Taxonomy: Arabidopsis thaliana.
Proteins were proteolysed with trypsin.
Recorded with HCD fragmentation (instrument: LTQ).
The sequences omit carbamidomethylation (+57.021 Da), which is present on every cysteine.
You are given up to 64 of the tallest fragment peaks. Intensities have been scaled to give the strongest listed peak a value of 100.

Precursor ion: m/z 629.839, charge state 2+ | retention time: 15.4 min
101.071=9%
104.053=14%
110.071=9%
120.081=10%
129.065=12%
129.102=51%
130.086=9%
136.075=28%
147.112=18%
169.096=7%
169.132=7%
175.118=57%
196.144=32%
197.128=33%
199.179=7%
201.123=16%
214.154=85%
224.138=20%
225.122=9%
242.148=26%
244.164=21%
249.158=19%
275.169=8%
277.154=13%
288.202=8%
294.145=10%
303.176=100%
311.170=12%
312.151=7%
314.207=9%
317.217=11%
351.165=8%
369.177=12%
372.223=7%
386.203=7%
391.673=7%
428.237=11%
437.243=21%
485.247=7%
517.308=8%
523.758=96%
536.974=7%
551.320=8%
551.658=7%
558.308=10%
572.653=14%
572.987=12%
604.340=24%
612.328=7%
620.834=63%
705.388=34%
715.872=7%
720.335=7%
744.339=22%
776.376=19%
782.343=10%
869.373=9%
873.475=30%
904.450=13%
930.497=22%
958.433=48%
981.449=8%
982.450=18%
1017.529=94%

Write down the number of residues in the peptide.
Length: 12 residues.

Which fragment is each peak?
101.071: a1+, 169.096: int. PA, 175.118: y1+, 201.123: int. IS, 214.154: a2+, 224.138: b2-H2O+, 225.122: b2-NH3+, 242.148: b2+, 288.202: y2+, 311.170: b3-H2O+, 312.151: b3-NH3+, 369.177: b4-NH3+, 386.203: b4+, 428.237: y8-H2O++, 437.243: y8++, 517.308: y4+, 604.340: y5+, 620.834: precursor-H2O++, 705.388: y6+, 873.475: y8+, 930.497: y9+, 1017.529: y10+

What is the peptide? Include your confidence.
QISGPATSTQIR
Match probability: 0.99

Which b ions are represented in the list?
b2 and b4.